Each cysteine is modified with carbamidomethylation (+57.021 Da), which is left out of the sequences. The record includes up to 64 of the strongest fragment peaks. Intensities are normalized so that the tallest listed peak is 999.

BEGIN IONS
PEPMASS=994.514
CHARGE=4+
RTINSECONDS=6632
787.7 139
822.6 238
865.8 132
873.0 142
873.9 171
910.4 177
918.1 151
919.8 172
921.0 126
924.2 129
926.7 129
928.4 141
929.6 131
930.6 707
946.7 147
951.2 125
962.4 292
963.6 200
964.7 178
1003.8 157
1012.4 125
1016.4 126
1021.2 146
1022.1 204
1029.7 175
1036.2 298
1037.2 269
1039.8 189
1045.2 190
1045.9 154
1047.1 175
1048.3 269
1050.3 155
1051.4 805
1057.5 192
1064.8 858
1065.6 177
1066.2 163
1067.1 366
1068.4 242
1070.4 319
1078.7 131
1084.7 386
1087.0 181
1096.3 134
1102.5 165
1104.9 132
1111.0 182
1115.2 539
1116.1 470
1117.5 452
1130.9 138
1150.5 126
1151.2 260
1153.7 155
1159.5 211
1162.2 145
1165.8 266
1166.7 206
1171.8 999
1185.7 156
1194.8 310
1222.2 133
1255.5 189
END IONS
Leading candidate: DSFIYVVSRMGSTGSSATGVINTALPQLCQRVRKFAG at M+1
Probability: 0.75
Also possible: DSFIYVVSRMGSTGSSATGVIN(deam)TALPQLCQRVRKFAG (0.10); another sequence or form (0.15)
Fragment annotation (first sequence):
- 924.2: b18++
- 1036.2: y18++
- 1064.8: y19++
- 1115.2: y20++
- 1255.5: b11

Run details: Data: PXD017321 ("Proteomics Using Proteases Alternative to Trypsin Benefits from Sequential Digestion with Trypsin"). The analysed material came from Schizosaccharomyces pombe OY26. Recorded for this sample: strain: oy26; material: whole cell lysate; extract: in-gel digest with AspN. The proteins had been digested by Asp-N. Data were collected with CID fragmentation on LTQ Orbitrap Elite. Fragments were measured at unit resolution, so match them within 0.5 m/z.